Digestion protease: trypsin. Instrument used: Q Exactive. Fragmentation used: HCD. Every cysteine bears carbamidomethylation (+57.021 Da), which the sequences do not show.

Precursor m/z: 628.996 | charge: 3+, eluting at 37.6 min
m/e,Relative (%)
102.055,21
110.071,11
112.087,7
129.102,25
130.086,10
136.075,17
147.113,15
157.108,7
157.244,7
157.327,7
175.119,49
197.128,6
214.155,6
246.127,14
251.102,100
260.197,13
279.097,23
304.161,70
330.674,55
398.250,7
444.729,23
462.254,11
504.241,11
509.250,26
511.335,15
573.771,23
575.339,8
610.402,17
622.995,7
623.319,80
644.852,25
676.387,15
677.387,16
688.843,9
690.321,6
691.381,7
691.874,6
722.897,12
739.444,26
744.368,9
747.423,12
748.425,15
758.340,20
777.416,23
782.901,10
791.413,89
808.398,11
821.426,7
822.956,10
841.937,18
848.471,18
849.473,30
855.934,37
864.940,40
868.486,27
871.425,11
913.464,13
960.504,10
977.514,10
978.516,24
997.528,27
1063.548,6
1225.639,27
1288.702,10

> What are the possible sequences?
RIQLVEEELDRAQ[Deamidated]ER
Confidence: very high

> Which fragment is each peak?
- Imm-E, 102.055
- Imm-R-NH3, 112.087
- y1-H2O, 157.108
- y1, 175.119
- y2, 304.161
- y5²⁺, 330.674
- b3, 398.250
- y7²⁺, 444.729
- y4, 504.241
- y8²⁺, 509.250
- b4, 511.335
- y9²⁺, 573.771
- b5, 610.402
- parent-H2O³⁺, 622.995
- parent-NH3³⁺, 623.319
- b6, 739.444
- y12²⁺, 744.368
- y6-NH3, 758.340
- b13-NH3²⁺, 782.901
- b13²⁺, 791.413
- y13²⁺, 808.398
- b14²⁺, 855.934
- y14²⁺, 864.940
- b7, 868.486
- y7-NH3, 871.425
- b8, 997.528
- b10, 1225.639

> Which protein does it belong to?
Tropomyosin beta chain (TPM2, P07951), residues 91 to 105 (other genes whose proteins hold it: 3).

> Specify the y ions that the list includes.
y1, y2, y4, y5, y7, y8, y9, y12, y13 and y14.

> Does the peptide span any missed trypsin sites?
2 found, after R1 and R11.